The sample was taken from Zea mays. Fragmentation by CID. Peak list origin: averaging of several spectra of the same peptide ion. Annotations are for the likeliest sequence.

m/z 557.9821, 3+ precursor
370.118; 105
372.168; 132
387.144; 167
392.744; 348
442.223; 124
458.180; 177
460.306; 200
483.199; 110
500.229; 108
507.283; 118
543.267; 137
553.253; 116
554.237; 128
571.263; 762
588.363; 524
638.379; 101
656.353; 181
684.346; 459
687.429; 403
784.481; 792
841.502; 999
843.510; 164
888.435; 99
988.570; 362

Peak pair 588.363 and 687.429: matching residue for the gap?
Gap 99.066: valine (V), residue mass 99.068.

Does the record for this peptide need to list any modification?
No, there is none to report.

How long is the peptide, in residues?
Peptide length = 15 residues.

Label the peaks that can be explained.
460.306: y4 | 588.363: y5 | 687.429: y6 | 784.481: y7 | 392.744: y7 2+ | 841.502: y8 | 988.570: y9 | 442.223: b4 | 571.263: b5 | 684.346: b6 | 888.435: b8 | 553.253: b5-H2O | 554.237: b5-NH3 | 543.267: a5 | 656.353: a6 | 372.168: int. EEI | 387.144: int. QEE | 458.180: int. AQEE | 500.229: int. QEEI | 638.379: int. PVQSIL

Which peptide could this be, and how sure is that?
IAQEEIFGPVQSILK
Estimated confidence: 99%

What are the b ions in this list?
b4, b5, b6 and b8.

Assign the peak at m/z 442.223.
For m/z 442.223, the assignment is b4: the first 4 residues (IAQE), charge 1+.